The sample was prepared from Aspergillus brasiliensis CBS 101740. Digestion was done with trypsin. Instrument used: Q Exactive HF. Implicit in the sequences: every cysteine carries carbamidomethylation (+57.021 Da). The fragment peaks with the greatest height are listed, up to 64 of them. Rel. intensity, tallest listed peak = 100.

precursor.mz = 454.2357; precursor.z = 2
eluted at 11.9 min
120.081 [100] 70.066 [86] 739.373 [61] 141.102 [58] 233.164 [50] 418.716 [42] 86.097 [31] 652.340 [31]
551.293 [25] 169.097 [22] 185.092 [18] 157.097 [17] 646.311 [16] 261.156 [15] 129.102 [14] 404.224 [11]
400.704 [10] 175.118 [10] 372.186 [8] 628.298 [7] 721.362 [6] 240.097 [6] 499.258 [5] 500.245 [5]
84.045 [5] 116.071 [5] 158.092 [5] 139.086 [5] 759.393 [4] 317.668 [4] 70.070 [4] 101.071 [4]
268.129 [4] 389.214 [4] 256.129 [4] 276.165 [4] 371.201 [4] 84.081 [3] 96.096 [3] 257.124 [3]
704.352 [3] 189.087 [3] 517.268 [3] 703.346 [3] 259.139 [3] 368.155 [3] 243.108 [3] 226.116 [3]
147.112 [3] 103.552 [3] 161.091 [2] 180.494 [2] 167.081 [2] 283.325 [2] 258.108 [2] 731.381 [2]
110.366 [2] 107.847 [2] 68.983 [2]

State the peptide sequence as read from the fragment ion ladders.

Converting the precursor at m/z 454.2357 (2+) to neutral mass gives 906.457 Da.

The y series is read from the C-terminus and starts from water plus a proton (19.018):
y1 175.118: +156.100 = R
y2 276.165: +101.047 = T
y3 404.224: +128.059 = Q
y4 551.293: +147.069 = F
y5 652.340: +101.047 = T
y6 739.373: +87.033 = S
Mass difference, last y ion to MH+: 168.09 = a gap consistent with A + P

b ladder from the N-terminus, baseline proton = 1.007:
b2 169.097: +168.090 = a gap consistent with A + P
b3 256.129: +87.032 = S

So far the sequence reads (168.090 Da)STFQTR, with masses in place of the unread parts.

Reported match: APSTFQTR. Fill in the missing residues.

168.090: AP, 168.090 by calculation
Its calculated mass is 906.456 Da, and the precursor gives 906.457.

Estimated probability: 0.99
Fragment assignments:
mz,ion
120.081,Imm-F
70.066,Imm-P
739.373,y6
141.102,a2
418.716,y7++
652.340,y5
551.293,y4
169.097,b2
185.092,internal PS
157.097,internal PS-CO
404.224,y3
175.118,y1
721.362,y6-H2O
84.045,Imm-Q-NH3
158.092,y1-NH3
317.668,y5-H2O++
101.071,Imm-Q
256.129,b3
276.165,y2
189.087,internal ST
259.139,y2-NH3
161.091,internal ST-CO
167.081,internal PS-H2O